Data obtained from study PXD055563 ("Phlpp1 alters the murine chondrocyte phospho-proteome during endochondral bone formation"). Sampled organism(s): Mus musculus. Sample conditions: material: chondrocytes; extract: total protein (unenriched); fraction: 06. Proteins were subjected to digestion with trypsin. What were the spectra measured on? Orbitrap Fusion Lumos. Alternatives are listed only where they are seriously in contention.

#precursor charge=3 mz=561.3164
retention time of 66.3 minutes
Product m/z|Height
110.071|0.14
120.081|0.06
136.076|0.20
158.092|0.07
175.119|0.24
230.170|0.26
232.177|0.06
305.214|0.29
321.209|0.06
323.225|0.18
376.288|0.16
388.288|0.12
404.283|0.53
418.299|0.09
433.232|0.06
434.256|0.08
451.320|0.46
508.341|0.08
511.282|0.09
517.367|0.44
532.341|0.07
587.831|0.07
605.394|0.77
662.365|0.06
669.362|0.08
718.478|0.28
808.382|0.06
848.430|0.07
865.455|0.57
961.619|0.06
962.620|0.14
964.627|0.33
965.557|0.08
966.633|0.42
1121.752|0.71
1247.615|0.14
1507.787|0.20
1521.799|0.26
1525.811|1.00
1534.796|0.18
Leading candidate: [TMTpro]-INERPPYYLGR
Conf.: firm
Mods: a TMTpro tag on the N-terminus | Calculated monoisotopic mass: 1680.9272 Da | Error: +0.1 ppm | Intensity explained: 22% | Bonds covered: 7 of 10 | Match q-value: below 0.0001 | Order not fixed by the main ion series: P5-Y7, L9-G10
Peak identities:
175.119: y1
865.455: y7
433.232: y7++
511.282: y8++
418.299: b1
532.341: b2
587.831: b7++
669.362: b8++
158.092: y1-NH3
848.430: y7-NH3
1247.615: y10-NH3
136.076: imm. Y
305.214: whole tag